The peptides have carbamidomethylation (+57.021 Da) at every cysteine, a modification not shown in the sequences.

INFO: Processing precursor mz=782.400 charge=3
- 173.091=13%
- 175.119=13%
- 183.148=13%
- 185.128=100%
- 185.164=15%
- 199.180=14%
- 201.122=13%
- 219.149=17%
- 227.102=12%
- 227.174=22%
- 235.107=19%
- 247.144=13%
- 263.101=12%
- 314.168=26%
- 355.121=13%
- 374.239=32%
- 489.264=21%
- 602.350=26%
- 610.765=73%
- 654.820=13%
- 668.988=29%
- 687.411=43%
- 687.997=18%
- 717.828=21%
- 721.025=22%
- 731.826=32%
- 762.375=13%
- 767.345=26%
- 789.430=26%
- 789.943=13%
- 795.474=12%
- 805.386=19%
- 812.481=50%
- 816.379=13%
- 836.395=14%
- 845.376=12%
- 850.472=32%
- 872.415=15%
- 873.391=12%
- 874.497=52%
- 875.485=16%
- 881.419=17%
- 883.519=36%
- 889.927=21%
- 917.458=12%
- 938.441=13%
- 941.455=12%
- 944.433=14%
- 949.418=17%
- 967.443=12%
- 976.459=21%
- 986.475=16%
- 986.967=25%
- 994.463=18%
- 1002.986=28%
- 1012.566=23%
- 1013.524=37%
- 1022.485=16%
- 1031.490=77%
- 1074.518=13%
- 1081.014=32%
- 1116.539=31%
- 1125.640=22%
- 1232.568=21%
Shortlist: {"IAVGPEAVGCIDIEAPIIDNLK + a potassium ion in place of a proton (+37.956 Da) (site open)": 0.90}
Source protein: Fructose-1,6-bisphosphatase (glpX, A0ABM5M2E3) | Protein positions: 123-144 | Taxon: Bacillus atrophaeus | Neutral mass: 2344.178 Da
Marked peaks: y3 at 374.239 | y4 at 489.264 | y5 at 602.350 | y7 at 812.481 | y8 at 883.519 | y9 at 1012.566 | y10 at 1125.640 | y16++ at 889.927 | y18++ at 1002.986 | y19++ at 1031.490 | y19+++ at 687.997 | y20++ at 1081.014 | y20+++ at 721.025 | y21++ at 1116.539 | b2 at 185.128 | y7-NH3 at 795.474 | y16-NH3++ at 881.419 | y18-NH3++ at 994.463 | y19-H2O++ at 1022.485 | internal-IEA at 314.168

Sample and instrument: The sample is from Bacillus atrophaeus ATCC 9372. Protease: trypsin. Note that the instrument was Q Exactive HF.